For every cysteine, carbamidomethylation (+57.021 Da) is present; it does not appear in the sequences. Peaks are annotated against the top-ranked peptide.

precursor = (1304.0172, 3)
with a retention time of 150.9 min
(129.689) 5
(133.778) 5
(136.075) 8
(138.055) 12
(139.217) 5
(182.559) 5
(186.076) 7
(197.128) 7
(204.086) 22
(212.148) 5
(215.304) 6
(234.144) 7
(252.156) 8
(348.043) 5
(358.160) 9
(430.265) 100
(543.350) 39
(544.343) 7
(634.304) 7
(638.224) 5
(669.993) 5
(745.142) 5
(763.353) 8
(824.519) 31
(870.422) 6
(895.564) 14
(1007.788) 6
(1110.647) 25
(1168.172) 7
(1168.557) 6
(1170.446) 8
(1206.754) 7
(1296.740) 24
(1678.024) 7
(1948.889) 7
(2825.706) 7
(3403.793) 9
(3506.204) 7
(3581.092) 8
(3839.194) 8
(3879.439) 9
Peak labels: 136.075 -> imm(Y) | 197.128 -> PV internal | 234.144 -> y(2) | 358.160 -> b(3) | 430.265 -> y(4) | 543.350 -> y(5) | 634.304 -> b(5) | 763.353 -> b(6) | 824.519 -> y(8) | 895.564 -> y(9) | 1110.647 -> y(11) | 1296.740 -> y(13)
Sequence: EDLYLEPQVGHDPAGPAASPVLADGLSVSQAPAILPVSK at M+1, probability 90%
Chemical formula: C175H278N44O57
Calculated monoisotopic mass: 3908.0207 Da
Intensity explained: 57%

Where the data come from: Sample organism: Homo sapiens. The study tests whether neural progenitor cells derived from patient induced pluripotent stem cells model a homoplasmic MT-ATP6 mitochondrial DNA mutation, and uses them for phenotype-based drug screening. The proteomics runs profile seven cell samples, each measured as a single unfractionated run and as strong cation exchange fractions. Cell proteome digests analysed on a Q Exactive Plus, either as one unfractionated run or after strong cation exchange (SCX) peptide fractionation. Experimental condition: method: strong cation exchange fractionation; extract: strong cation exchange peptide fraction; fraction: SCX fraction 3. The protein sample was treated with trypsin for digestion. For these spectra the fragmentation method was HCD.